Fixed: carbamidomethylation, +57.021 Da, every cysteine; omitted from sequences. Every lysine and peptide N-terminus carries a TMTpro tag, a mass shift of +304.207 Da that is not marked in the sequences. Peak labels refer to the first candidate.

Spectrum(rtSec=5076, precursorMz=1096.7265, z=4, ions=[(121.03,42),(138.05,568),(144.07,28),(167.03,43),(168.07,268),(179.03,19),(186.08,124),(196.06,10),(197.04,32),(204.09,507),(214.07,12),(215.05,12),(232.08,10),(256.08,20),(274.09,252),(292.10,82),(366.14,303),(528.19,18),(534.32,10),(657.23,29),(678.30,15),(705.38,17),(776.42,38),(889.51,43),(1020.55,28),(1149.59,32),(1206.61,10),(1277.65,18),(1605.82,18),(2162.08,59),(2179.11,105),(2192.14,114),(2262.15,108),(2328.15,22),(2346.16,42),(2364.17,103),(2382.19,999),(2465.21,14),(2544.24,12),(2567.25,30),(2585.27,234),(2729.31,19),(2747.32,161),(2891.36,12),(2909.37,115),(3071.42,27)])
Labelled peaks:
m/z 534.32: b3
m/z 705.38: b5
m/z 776.42: b6
m/z 889.51: b7
m/z 1020.55: b8
m/z 1149.59: b9
m/z 1206.61: b10
m/z 1277.65: b11
m/z 1605.82: b14
m/z 138.05: ox HexNAc fragment
m/z 144.07: ox HexNAc fragment
m/z 168.07: ox HexNAc-2H2O
m/z 186.08: ox HexNAc-H2O
m/z 204.09: ox HexNAc
m/z 274.09: ox NeuAc-H2O
m/z 292.10: ox NeuAc
m/z 366.14: ox HexHexNAc
m/z 528.19: ox Hex2HexNAc
m/z 657.23: ox HexHexNAcNeuAc
m/z 2179.11: Y0
m/z 2382.19: Y1
m/z 2585.27: Y2
m/z 2747.32: Y3
m/z 2909.37: Y4
m/z 3071.42: Y5
First choice: GTAGNALMEGASQLVGEN[Glycan:HexNAc4Hex5NeuAc2]R
Estimated confidence: good, 90%
PTMs: an N-glycan of composition HexNAc4Hex5NeuAc2 on N18 | Elemental formula: C167[13C]7H288N32[15N]2O93S | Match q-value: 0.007

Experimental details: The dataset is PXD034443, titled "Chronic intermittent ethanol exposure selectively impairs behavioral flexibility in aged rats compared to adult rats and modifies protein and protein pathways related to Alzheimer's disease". The origin of the sample is Rattus norvegicus. Experimental condition: material: hippocampus; time: aged (70 weeks old at start); tmt mix: ethanol gavage and water gavage rats; fraction: 17. Digestion enzyme: trypsin. Spectra were acquired on Q Exactive HF.